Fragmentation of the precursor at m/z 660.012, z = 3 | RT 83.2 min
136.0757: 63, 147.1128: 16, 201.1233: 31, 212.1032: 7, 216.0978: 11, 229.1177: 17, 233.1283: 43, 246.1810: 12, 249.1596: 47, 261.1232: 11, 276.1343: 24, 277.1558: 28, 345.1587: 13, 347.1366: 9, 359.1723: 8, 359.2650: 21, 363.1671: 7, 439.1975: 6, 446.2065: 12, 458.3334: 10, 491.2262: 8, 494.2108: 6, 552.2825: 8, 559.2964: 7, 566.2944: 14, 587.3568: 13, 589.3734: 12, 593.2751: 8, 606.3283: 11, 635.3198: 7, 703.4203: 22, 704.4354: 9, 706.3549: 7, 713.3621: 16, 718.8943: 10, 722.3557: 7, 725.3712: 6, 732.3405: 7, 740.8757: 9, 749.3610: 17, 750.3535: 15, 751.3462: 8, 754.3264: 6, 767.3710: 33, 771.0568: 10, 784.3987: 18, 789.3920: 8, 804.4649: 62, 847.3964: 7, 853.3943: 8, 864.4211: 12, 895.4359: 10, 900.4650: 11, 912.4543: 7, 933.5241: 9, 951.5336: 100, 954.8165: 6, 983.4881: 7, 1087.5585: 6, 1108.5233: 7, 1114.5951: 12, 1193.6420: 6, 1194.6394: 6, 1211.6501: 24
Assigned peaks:
mz,ion
147.1128,y1+
246.1810,y2+
359.2650,y3+
458.3334,y4+
589.3734,y5+
703.4203,y6+
804.4649,y7+
951.5336,y8+
1114.5951,y9+
1211.6501,y10+
606.3283,y10++
277.1558,b2+
552.2825,b4+
767.3710,b6+
864.4211,b7+
933.5241,y8-H2O+
1193.6420,y10-H2O+
635.3198,b5-H2O+
749.3610,b6-H2O+
847.3964,b7-NH3+
249.1596,a2+
212.1032,NP internal
216.0978,TN internal
233.1283,PY-CO internal
261.1232,PY internal
276.1343,FQ internal
345.1587,NMV internal
347.1366,TNM internal
363.1671,FTN internal
439.1975,YFQ internal
446.2065,TNMV internal
491.2262,FQTN internal
754.3264,PYFTNM internal
136.0757,imm(Y)
1194.6394,y10-H2O+ isotope
Suggested sequence: LYFQTNPYFTNMVIVK [99%]
Modifications: none; Formula: C95H140N20O24S; Share of listed intensity explained: 70%; Source protein: Testis-specific Y-encoded-like protein 2 (TSPYL2, Q9H2G4); Residues: 310-325; Protein's organism: Homo sapiens; Precursor neutral mass: 1977.014 Da; Residues the ladder does not order: L1-Y2, F3-Q4, T5-N6

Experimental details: Sampled organism(s): Homo sapiens. Sample conditions: strain: U2OS; treatment: hydroxyurea; time: 24 h; extract: His10-SUMO-2 conjugate purification (denaturing). The proteins underwent trypsin digestion. Fragmentation by HCD.